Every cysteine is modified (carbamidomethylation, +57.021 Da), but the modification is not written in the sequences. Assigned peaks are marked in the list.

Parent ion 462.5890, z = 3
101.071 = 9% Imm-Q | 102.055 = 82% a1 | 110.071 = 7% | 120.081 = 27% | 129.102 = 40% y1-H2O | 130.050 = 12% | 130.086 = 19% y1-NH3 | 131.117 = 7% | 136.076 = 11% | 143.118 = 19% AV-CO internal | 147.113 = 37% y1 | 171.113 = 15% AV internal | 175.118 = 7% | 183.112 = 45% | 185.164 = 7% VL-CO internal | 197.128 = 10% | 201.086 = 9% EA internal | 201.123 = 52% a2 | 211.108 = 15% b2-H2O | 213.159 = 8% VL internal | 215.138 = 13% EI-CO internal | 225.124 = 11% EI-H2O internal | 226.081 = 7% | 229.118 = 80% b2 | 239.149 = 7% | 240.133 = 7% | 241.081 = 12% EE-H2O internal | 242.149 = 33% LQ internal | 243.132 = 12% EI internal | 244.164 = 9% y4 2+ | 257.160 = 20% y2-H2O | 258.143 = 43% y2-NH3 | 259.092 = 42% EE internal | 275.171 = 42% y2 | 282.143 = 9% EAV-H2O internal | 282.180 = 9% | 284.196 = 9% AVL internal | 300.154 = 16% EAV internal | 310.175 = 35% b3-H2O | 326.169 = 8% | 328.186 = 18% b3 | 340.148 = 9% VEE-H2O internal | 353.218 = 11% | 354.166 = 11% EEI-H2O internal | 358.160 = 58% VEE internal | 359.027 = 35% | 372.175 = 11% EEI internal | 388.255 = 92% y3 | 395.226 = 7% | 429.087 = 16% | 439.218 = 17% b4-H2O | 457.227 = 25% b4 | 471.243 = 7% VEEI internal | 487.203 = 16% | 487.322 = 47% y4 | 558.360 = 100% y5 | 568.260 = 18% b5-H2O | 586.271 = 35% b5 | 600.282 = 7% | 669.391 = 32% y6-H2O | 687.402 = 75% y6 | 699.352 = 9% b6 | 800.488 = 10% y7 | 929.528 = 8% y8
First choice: EVVEEIEAVLQK, 0.99
Modified residues: none; Molecular formula: C61H104N14O22; Explained intensity: 83%; Bond coverage: 10 of 11; Neutral mass: 1384.745 Da

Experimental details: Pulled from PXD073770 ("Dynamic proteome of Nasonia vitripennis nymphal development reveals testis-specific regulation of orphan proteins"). The origin of the sample is Nasonia vitripennis. Digestion was done with trypsin. Spectra were acquired on Q Exactive HF.